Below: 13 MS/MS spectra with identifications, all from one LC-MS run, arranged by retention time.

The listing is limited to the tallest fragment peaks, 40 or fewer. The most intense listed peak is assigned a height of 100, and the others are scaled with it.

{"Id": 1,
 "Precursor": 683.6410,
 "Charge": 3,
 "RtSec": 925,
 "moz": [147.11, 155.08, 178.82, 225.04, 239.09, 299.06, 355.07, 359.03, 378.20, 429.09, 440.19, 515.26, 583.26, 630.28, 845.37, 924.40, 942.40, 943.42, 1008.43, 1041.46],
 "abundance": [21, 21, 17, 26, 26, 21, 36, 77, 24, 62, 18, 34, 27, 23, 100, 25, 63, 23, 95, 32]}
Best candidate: GPYQHGGSGTVYSQDHSGSK
Confidence in the match: fairly confident
Calculated mass: 2047.8984 Da
Mass error: +1.4 ppm
Share of listed intensity explained: 60%
Protein match: F5/8 type C domain-containing protein (DPMN_003957, A0A9D4MPW6)
Species: Dreissena polymorpha
Matched peaks:
m/z 147.11: y1
m/z 378.20: y4
m/z 515.26: y5
m/z 630.28: y6
m/z 845.37: y8
m/z 1008.43: y9
m/z 155.08: b2
m/z 583.26: b5
m/z 942.40: b10
m/z 1041.46: b11
m/z 924.40: b10-H2O

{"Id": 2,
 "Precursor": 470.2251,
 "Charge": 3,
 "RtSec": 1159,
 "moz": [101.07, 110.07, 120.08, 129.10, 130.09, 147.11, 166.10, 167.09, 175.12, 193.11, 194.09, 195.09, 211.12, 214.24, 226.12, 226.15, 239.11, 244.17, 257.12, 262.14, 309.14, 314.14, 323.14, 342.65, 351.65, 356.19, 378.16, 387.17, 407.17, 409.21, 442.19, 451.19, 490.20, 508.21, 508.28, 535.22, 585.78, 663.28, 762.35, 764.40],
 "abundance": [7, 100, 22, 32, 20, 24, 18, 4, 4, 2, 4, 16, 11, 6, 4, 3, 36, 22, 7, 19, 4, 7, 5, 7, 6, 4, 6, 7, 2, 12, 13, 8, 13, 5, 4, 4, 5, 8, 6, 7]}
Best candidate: HTPGDHGAQVFDK
Confidence in the match: confident
Calculated mass: 1407.6531 Da
Mass error: +0.2 ppm
Share of listed intensity explained: 83%
Protein match: Counting factor associated protein D (DPMN_137614, A0A9D4JHU1)
Species: Dreissena polymorpha
Matched peaks:
m/z 147.11: y1
m/z 262.14: y2
m/z 409.21: y3
m/z 508.28: y4
m/z 764.40: y7
m/z 585.78: y11^2
m/z 239.11: b2
m/z 508.21: b5
m/z 323.14: b6^2
m/z 351.65: b7^2
m/z 387.17: b8^2
m/z 451.19: b9^2
m/z 129.10: y1-H2O
m/z 130.09: y1-NH3
m/z 490.20: b5-H2O
m/z 314.14: b6-H2O^2
m/z 342.65: b7-H2O^2
m/z 378.16: b8-H2O^2
m/z 442.19: b9-H2O^2
m/z 211.12: a2
m/z 167.09: internal HG-CO
m/z 195.09: internal HG
m/z 257.12: internal GAQ
m/z 356.19: internal GAQV
m/z 407.17: internal PGDH
m/z 535.22: internal PGDHGA
m/z 101.07: immonium Q
m/z 110.07: immonium H
m/z 120.08: immonium F

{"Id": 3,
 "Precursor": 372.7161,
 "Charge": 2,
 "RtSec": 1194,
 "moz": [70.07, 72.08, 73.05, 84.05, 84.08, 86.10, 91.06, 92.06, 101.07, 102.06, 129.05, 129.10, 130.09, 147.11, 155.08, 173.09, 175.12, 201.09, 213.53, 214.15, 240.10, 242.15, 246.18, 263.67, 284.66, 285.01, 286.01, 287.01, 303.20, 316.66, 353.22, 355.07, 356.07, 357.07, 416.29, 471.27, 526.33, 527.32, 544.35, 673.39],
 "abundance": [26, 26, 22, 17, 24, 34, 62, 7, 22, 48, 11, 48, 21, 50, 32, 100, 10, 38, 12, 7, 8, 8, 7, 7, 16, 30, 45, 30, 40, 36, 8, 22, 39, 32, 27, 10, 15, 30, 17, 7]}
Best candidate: AEQLGVK
Confidence in the match: confident
Calculated mass: 743.4178 Da
Mass error: -0.1 ppm
Share of listed intensity explained: 53%
Protein match: Tr-type G domain-containing protein (DPMN_107685, A0A9D4K7C8)
Species: Dreissena polymorpha
Matched peaks:
m/z 147.11: y1
m/z 246.18: y2
m/z 303.20: y3
m/z 416.29: y4
m/z 544.35: y5
m/z 673.39: y6
m/z 201.09: b2
m/z 129.10: y1-H2O
m/z 130.09: y1-NH3
m/z 527.32: y5-NH3
m/z 173.09: a2
m/z 72.08: immonium V
m/z 84.05: immonium E-H2O
m/z 84.08: immonium K-NH3
m/z 86.10: immonium L/I
m/z 101.07: immonium Q
m/z 102.06: immonium E

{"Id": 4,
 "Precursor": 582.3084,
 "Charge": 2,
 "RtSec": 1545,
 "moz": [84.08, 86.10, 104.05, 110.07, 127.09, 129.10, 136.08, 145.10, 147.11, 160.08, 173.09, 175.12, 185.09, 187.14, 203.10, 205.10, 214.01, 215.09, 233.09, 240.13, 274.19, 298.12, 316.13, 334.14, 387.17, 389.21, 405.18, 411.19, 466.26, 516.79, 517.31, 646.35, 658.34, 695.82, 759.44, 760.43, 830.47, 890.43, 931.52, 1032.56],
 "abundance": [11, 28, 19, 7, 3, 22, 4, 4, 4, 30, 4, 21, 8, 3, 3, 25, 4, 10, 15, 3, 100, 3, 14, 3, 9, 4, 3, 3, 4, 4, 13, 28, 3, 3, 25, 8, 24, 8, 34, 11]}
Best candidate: MTTAIEKDVR
Confidence in the match: confident
Calculated mass: 1162.6016 Da
Mass error: +0.5 ppm
Share of listed intensity explained: 81%
Protein match: VWFD domain-containing protein (DPMN_105036, A0A9D4H8U5)
Species: Dreissena polymorpha
Matched peaks:
m/z 175.12: y1
m/z 274.19: y2
m/z 389.21: y3
m/z 517.31: y4
m/z 646.35: y5
m/z 759.44: y6
m/z 830.47: y7
m/z 931.52: y8
m/z 466.26: y8^2
m/z 1032.56: y9
m/z 516.79: y9^2
m/z 233.09: b2
m/z 334.14: b3
m/z 405.18: b4
m/z 890.43: b8
m/z 215.09: b2-H2O
m/z 316.13: b3-H2O
m/z 387.17: b4-H2O
m/z 205.10: a2
m/z 145.10: internal TA-CO
m/z 173.09: internal TA
m/z 185.09: internal TT-H2O
m/z 203.10: internal TT
m/z 84.08: immonium K-NH3
m/z 86.10: immonium L/I
m/z 104.05: immonium M

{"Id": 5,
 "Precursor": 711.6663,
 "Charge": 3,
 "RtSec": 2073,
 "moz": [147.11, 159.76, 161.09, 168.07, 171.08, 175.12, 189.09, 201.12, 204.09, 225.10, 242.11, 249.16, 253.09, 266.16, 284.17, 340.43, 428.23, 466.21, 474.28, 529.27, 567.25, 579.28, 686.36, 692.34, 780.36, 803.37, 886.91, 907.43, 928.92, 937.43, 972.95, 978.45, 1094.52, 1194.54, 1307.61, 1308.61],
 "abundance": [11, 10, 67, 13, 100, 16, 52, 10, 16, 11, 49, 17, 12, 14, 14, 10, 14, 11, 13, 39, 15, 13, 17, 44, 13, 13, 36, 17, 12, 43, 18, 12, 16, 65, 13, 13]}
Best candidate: TSATGGVDHLTDASQYTGSHK
Confidence in the match: confident
Calculated mass: 2131.9770 Da
Mass error: +0.0 ppm
Share of listed intensity explained: 79%
Matched peaks:
m/z 147.11: y1
m/z 284.17: y2
m/z 428.23: y4
m/z 529.27: y5
m/z 692.34: y6
m/z 907.43: y8
m/z 978.45: y9
m/z 1194.54: y11
m/z 1307.61: y12
m/z 780.36: y14^2
m/z 886.91: y17^2
m/z 937.43: y18^2
m/z 972.95: y19^2
m/z 189.09: b2
m/z 266.16: y2-H2O
m/z 803.37: y7-NH3
m/z 928.92: y18-NH3^2
m/z 171.08: b2-H2O
m/z 242.11: b3-H2O
m/z 161.09: a2
m/z 225.10: internal SH
m/z 253.09: internal DH
m/z 1308.61: y12 13C

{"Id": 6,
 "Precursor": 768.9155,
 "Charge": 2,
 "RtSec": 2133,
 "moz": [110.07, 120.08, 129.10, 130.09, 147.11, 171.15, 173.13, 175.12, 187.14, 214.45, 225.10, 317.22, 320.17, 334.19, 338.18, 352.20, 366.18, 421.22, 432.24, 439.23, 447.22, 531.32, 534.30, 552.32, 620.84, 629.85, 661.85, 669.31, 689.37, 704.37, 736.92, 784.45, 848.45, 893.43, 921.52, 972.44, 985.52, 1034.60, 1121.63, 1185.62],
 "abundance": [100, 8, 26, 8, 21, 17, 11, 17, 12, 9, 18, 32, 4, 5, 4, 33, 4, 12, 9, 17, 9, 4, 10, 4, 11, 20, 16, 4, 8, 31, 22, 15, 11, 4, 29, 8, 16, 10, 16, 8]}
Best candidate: TLHSIHGM[+15.9949]IVDGLK
Confidence in the match: confident
Calculated mass: 1535.8130 Da
Mass error: +2.2 ppm
Share of listed intensity explained: 76%
Protein match: Uncharacterized protein (DPMN_026951, A0A9D4LUD5)
Species: Dreissena polymorpha
Matched peaks:
m/z 147.11: y1
m/z 317.22: y3
m/z 432.24: y4
m/z 531.32: y5
m/z 848.45: y8
m/z 985.52: y9
m/z 1185.62: y11
m/z 661.85: y12^2
m/z 352.20: b3
m/z 439.23: b4
m/z 552.32: b5
m/z 689.37: b6
m/z 893.43: b8
m/z 447.22: b8^2
m/z 129.10: y1-H2O
m/z 130.09: y1-NH3
m/z 784.45: y8-CH4SO
m/z 1034.60: y10-CH4SO
m/z 1121.63: y11-CH4SO
m/z 629.85: y12-CH4SO^2
m/z 334.19: b3-H2O
m/z 421.22: b4-H2O
m/z 534.30: b5-H2O
m/z 187.14: a2
m/z 736.92: precursor-CH4SO^2
m/z 225.10: internal HS
m/z 320.17: internal LHS-H2O
m/z 338.18: internal LHS
m/z 110.07: immonium H

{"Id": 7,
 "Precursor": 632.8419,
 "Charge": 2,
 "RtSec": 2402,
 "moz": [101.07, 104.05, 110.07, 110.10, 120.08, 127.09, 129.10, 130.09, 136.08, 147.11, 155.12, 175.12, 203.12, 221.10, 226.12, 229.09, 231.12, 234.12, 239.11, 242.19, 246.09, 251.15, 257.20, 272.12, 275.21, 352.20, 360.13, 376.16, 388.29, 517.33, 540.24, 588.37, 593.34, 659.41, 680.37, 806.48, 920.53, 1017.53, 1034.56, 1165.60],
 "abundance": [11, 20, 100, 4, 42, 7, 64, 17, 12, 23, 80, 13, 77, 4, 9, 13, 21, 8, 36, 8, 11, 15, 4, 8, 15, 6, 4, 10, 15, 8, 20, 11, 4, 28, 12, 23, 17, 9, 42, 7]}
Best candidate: VMNNFAAELKK
Confidence in the match: confident
Calculated mass: 1263.6645 Da
Mass error: +3.7 ppm
Share of listed intensity explained: 58%
Protein match: NTR domain-containing protein (DPMN_186243, A0A9D4I807)
Species: Dreissena polymorpha
Matched peaks:
m/z 147.11: y1
m/z 275.21: y2
m/z 388.29: y3
m/z 517.33: y4
m/z 588.37: y5
m/z 659.41: y6
m/z 806.48: y7
m/z 920.53: y8
m/z 1034.56: y9
m/z 1165.60: y10
m/z 231.12: b2
m/z 129.10: y1-H2O
m/z 130.09: y1-NH3
m/z 257.20: y2-H2O
m/z 203.12: a2
m/z 229.09: internal NN
m/z 242.19: internal LK
m/z 246.09: internal MN
m/z 272.12: internal AAE
m/z 360.13: internal MNN
m/z 376.16: internal NNF
m/z 104.05: immonium M
m/z 120.08: immonium F

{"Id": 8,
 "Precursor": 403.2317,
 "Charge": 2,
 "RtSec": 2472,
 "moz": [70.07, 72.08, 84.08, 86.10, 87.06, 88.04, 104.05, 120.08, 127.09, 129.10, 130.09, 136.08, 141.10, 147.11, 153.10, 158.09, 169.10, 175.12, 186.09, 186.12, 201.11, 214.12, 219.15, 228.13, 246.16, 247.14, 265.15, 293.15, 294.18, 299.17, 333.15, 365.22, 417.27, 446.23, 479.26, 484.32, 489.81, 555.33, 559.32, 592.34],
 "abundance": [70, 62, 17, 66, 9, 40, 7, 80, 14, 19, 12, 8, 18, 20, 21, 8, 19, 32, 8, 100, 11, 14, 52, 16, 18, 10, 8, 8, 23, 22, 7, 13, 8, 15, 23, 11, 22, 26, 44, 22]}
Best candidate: NVINAFK
Confidence in the match: fairly confident
Other candidates: FVLAEAR (doubtful)
Calculated mass: 804.4494 Da
Mass error: -0.7 ppm
Share of listed intensity explained: 54%
Matched peaks, assuming the first:
m/z 147.11: y1
m/z 294.18: y2
m/z 365.22: y3
m/z 479.26: y4
m/z 592.34: y5
m/z 214.12: b2
m/z 129.10: y1-H2O
m/z 130.09: y1-NH3
m/z 87.06: a1
m/z 186.12: a2
m/z 158.09: internal NA-CO
m/z 186.09: internal NA
m/z 228.13: internal IN
m/z 299.17: internal INA
m/z 333.15: internal NAF
m/z 72.08: immonium V
m/z 84.08: immonium K-NH3
m/z 86.10: immonium L/I
m/z 120.08: immonium F

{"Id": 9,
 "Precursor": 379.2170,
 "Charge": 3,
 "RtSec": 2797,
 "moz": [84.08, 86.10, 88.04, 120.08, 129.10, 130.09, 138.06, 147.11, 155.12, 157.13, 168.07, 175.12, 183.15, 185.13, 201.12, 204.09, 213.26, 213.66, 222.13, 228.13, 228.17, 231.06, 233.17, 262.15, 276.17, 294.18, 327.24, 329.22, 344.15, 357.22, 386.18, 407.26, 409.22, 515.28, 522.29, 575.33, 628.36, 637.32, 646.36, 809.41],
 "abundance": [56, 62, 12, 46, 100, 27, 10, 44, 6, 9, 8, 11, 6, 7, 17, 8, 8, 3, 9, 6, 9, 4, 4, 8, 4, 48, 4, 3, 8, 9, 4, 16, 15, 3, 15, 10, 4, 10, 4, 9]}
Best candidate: VKVTADDLFK
Confidence in the match: confident
Calculated mass: 1134.6285 Da
Mass error: +0.6 ppm
Share of listed intensity explained: 78%
Matched peaks:
m/z 147.11: y1
m/z 294.18: y2
m/z 407.26: y3
m/z 522.29: y4
m/z 637.32: y5
m/z 809.41: y7
m/z 228.17: b2
m/z 327.24: b3
m/z 129.10: y1-H2O
m/z 130.09: y1-NH3
m/z 276.17: y2-H2O
m/z 155.12: b3-H2O^2
m/z 201.12: internal VT
m/z 231.06: internal DD
m/z 329.22: internal KVT
m/z 344.15: internal DDL
m/z 84.08: immonium K-NH3
m/z 86.10: immonium L/I
m/z 88.04: immonium D
m/z 120.08: immonium F

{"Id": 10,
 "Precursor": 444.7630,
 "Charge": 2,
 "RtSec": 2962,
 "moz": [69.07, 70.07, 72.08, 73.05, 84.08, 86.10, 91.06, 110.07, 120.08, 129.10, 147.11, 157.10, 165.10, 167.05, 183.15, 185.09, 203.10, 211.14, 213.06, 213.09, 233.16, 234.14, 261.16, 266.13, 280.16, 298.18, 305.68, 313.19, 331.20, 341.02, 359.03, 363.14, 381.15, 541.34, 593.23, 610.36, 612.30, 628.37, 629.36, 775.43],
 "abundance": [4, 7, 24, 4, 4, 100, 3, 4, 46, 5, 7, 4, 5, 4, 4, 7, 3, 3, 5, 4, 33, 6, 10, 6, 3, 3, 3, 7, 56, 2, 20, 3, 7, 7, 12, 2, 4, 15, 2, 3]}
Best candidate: IFSPLPSK
Confidence in the match: confident
Calculated mass: 887.5117 Da
Mass error: -0.2 ppm
Share of listed intensity explained: 73%
Protein match: Cystatin domain-containing protein (DPMN_051146, A0A9D4CI23)
Species: Dreissena polymorpha
Matched peaks:
m/z 147.11: y1
m/z 234.14: y2
m/z 331.20: y3
m/z 541.34: y5
m/z 628.37: y6
m/z 775.43: y7
m/z 261.16: b2
m/z 129.10: y1-H2O
m/z 313.19: y3-H2O
m/z 305.68: y6-H2O^2
m/z 233.16: a2
m/z 157.10: internal SP-CO
m/z 183.15: internal PL-CO
m/z 185.09: internal SP
m/z 211.14: internal PL
m/z 280.16: internal SPL-H2O
m/z 298.18: internal SPL
m/z 70.07: immonium P
m/z 84.08: immonium K-NH3
m/z 86.10: immonium L/I
m/z 120.08: immonium F

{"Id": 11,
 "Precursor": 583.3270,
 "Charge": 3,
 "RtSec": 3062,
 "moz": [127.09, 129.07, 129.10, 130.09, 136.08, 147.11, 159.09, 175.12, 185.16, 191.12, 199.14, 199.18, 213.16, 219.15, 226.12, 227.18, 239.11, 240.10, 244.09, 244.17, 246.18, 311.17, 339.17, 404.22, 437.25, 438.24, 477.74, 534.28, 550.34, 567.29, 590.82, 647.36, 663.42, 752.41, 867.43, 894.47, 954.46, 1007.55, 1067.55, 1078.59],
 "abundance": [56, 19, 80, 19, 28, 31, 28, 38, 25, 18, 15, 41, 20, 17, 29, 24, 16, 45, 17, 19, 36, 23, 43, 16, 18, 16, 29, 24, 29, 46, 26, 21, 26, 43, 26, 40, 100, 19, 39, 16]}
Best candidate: QQVVILISDGKYTQR
Confidence in the match: confident
Calculated mass: 1746.9628 Da
Mass error: -2.1 ppm
Share of listed intensity explained: 62%
Matched peaks:
m/z 175.12: y1
m/z 404.22: y3
m/z 567.29: y4
m/z 752.41: y6
m/z 867.43: y7
m/z 954.46: y8
m/z 477.74: y8^2
m/z 1067.55: y9
m/z 534.28: y9^2
m/z 590.82: y10^2
m/z 647.36: y11^2
m/z 239.11: b2-H2O
m/z 240.10: b2-NH3
m/z 339.17: b3-NH3
m/z 437.25: b4-H2O
m/z 438.24: b4-NH3
m/z 550.34: b5-H2O
m/z 663.42: b6-H2O
m/z 185.16: internal VI-CO
m/z 199.14: internal VV
m/z 199.18: internal IL-CO
m/z 213.16: internal VI
m/z 227.18: internal IL
m/z 136.08: immonium Y

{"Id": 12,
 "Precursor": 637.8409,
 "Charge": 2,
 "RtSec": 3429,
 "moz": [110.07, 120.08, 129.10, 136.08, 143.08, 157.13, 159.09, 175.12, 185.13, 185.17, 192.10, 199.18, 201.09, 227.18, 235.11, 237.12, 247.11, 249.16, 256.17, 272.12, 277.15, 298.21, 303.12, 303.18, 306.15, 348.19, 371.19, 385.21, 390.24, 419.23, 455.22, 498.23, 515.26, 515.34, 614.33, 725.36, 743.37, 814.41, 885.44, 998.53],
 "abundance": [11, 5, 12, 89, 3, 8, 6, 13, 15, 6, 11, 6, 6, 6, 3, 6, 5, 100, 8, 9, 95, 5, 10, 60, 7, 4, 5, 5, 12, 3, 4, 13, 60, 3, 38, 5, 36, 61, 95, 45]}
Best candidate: YLIAAEVPDAGR
Confidence in the match: confident
Calculated mass: 1273.6667 Da
Mass error: +0.5 ppm
Share of listed intensity explained: 89%
Protein match: beta-N-acetylhexosaminidase (DPMN_001001, A0A9D4MGY9)
Species: Dreissena polymorpha
Matched peaks:
m/z 175.12: y1
m/z 303.18: y3
m/z 515.26: y5
m/z 614.33: y6
m/z 743.37: y7
m/z 814.41: y8
m/z 885.44: y9
m/z 998.53: y10
m/z 277.15: b2
m/z 390.24: b3
m/z 498.23: y5-NH3
m/z 725.36: y7-H2O
m/z 249.16: a2
m/z 143.08: internal AA
m/z 157.13: internal IA-CO
m/z 185.13: internal IA
m/z 199.18: internal LI-CO
m/z 201.09: internal AE
m/z 227.18: internal LI
m/z 256.17: internal IAA
m/z 272.12: internal AAE
m/z 298.21: internal LIA
m/z 371.19: internal AAEV
m/z 385.21: internal IAAE
m/z 136.08: immonium Y

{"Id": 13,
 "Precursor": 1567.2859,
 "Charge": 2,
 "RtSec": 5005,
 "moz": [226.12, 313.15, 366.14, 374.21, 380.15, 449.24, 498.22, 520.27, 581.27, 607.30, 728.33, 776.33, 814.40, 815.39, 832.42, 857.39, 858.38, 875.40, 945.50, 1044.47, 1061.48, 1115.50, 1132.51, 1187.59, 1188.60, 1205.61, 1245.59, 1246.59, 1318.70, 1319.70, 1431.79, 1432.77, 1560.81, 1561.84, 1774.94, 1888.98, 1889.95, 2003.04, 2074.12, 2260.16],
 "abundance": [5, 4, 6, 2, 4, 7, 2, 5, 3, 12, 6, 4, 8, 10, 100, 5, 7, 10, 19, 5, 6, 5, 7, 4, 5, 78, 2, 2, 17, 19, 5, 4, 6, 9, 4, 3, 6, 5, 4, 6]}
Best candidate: FSGGQGQNVWALDNVEILPYLPQSANTSK
Confidence in the match: confident
Calculated mass: 3132.5516 Da
Mass error: +1.8 ppm
Share of listed intensity explained: 86%
Protein match: Reelin (DPMN_004902, A0A9D4RW06)
Species: Dreissena polymorpha
Matched peaks:
m/z 449.24: y4
m/z 520.27: y5
m/z 607.30: y6
m/z 832.42: y8
m/z 945.50: y9
m/z 1205.61: y11
m/z 1318.70: y12
m/z 1431.79: y13
m/z 1560.81: y14
m/z 1888.98: y17
m/z 776.33: b8
m/z 875.40: b9
m/z 1061.48: b10
m/z 1132.51: b11
m/z 1245.59: b12
m/z 814.40: y8-H2O
m/z 815.39: y8-NH3
m/z 1187.59: y11-H2O
m/z 1188.60: y11-NH3
m/z 857.39: b9-H2O
m/z 858.38: b9-NH3
m/z 1044.47: b10-NH3
m/z 1115.50: b11-NH3
m/z 226.12: internal PQ
m/z 313.15: internal PQS
m/z 374.21: internal LPY
m/z 1246.59: b12 13C
m/z 1319.70: y12 13C

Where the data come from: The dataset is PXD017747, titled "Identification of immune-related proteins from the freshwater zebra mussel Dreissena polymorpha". Organism(s): Dreissena polymorpha. The protease here was trypsin. Instrument: Q Exactive HF.